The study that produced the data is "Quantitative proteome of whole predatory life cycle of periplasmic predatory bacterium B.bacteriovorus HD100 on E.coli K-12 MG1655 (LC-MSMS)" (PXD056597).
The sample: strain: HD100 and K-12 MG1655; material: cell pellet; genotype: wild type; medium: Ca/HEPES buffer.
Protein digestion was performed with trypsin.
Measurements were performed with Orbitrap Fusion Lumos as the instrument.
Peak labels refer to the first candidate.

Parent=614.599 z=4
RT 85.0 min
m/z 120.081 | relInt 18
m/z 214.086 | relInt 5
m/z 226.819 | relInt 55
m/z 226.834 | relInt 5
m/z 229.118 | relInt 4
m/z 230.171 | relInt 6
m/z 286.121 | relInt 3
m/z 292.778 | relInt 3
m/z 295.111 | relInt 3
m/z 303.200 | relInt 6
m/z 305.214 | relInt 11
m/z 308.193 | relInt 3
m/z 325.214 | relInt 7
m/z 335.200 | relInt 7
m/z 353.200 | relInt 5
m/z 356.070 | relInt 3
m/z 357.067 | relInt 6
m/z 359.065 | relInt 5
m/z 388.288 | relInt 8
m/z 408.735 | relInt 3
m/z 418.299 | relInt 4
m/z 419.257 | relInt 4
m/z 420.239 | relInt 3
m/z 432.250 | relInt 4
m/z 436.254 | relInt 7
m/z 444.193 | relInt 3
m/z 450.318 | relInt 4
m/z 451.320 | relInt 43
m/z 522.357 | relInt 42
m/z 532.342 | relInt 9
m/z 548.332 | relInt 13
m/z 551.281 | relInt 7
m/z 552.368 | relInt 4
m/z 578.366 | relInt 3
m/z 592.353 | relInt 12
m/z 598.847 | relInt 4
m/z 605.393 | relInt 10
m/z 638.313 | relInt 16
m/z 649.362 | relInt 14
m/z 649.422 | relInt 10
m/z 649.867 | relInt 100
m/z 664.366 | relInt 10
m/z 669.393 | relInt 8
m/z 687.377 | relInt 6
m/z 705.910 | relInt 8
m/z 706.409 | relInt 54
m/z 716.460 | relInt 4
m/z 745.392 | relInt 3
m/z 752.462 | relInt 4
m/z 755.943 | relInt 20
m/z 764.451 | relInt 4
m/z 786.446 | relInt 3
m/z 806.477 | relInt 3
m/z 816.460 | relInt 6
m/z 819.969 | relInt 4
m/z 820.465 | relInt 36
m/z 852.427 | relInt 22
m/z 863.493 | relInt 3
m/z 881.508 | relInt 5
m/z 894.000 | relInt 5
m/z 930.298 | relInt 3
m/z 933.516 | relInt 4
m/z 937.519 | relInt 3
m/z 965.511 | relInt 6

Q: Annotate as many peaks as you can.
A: 451.320 y1 +K(tmtpro), 522.357 y2 +A, 669.393 y3 +M(ox), 335.200 y3++, 816.460 y4 +F, 408.735 y4++, 436.254 b1 +(tmtpro)-M, 551.281 b2 +D, 638.313 b3 +S, 592.353 b5++ +LK(tmtpro), 649.867 b6++ +D, 706.409 b7++ +L, 755.943 b8++ +V, 820.465 b9++ +E, 894.000 b10++ +F, 605.393 y3-CH4SO, 303.200 y3-CH4SO++, 752.462 y4-CH4SO, 881.508 y5-CH4SO, 229.118 int DL, 295.111 int FM(ox), 120.081 imm(F), 305.214 tag ion

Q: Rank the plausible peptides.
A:
1. (tmtpro)-MDSLK(tmtpro)DLVEFM(ox)AK(tmtpro): high, 99%

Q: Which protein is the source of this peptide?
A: RNA-binding protein KhpA (khpA, Q6ML95), residues 5 to 17.

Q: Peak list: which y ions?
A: y1, y2, y3 and y4.

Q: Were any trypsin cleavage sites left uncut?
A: Cleavage did not occur after K5; the total is 1.